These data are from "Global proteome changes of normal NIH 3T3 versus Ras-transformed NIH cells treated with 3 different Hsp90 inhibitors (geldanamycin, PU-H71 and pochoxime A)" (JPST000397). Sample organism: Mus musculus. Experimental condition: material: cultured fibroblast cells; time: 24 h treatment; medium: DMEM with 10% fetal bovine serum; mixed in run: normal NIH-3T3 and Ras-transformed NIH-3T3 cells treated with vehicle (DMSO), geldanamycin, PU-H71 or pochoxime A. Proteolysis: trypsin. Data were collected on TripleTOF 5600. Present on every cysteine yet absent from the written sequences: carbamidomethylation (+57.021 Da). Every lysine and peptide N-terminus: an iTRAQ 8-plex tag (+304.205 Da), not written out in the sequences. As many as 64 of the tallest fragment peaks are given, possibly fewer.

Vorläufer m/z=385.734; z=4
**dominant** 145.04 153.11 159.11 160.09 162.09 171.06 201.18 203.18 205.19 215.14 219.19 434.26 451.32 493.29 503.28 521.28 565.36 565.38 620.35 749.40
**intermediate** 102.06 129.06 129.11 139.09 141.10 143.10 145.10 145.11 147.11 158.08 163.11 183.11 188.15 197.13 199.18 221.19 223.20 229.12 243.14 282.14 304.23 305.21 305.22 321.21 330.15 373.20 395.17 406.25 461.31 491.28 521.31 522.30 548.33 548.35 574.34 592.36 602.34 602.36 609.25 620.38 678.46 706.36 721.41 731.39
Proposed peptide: ESVEIINK
Confidence: almost certain
Elemental formula: C54[13C]14H118N16[15N]2O21; Matched intensity: 36%; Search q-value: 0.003; Source protein: Ornithine aminotransferase, mitochondrial (Oat, P29758); Position in protein: 427-434; Order not fixed by the main ion series: none
Labelled peaks:
451.32: y1
565.36: y2
434.26: b1
521.28: b2
620.35: b3
749.40: b4
548.33: y2-17
503.28: b2-18
602.34: b3-18
731.39: b4-18
406.25: a1
493.29: a2
592.36: a3
721.41: a4